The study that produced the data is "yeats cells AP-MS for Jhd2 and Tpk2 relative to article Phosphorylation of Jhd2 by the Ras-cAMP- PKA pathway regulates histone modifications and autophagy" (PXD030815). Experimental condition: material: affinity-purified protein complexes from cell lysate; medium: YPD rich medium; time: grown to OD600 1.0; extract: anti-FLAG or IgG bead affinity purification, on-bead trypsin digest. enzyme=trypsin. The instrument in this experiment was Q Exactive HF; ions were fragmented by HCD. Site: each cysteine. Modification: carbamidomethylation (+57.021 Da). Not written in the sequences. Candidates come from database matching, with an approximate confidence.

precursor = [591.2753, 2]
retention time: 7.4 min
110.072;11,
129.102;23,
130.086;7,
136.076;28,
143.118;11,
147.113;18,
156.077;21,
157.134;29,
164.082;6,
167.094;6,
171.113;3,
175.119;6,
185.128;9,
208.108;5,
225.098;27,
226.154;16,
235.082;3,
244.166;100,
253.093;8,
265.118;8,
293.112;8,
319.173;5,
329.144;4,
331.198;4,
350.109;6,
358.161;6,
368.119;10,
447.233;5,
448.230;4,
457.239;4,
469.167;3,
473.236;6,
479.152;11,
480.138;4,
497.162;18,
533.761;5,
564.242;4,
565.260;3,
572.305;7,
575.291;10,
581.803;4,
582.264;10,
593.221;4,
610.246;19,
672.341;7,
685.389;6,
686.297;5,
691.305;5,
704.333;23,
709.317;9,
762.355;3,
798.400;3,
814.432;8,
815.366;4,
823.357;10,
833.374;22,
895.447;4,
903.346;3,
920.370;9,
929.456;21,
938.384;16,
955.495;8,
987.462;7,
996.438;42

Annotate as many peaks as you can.
110.072 H immonium, 129.102 y1-H2O, 130.086 y1-NH3, 147.113 y1, 225.098 a2, 226.154 y2-H2O, 235.082 b2-H2O, 244.166 y2, 253.093 b2, 329.144 int. VND, 350.109 b3-H2O, 358.161 int. DEI, 368.119 b3, 469.167 a4, 473.236 y4, 479.152 b4-H2O, 480.138 b4-NH3, 497.162 b4, 533.761 y9(2+), 572.305 y5, 593.221 b5-NH3, 610.246 b5, 685.389 y6, 691.305 b6-H2O, 709.317 b6, 814.432 y7, 823.357 b7, 920.370 b8-H2O, 929.456 y8, 938.384 b8

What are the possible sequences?
1. N[Deamidated]HDEIVNDPK (99%)

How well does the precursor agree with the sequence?
Calculated m/z: 591.2753; error: 0.0 ppm.

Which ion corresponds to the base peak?
At m/z 244.166: y2, corresponding to the last 2 residues (PK), charge 1+.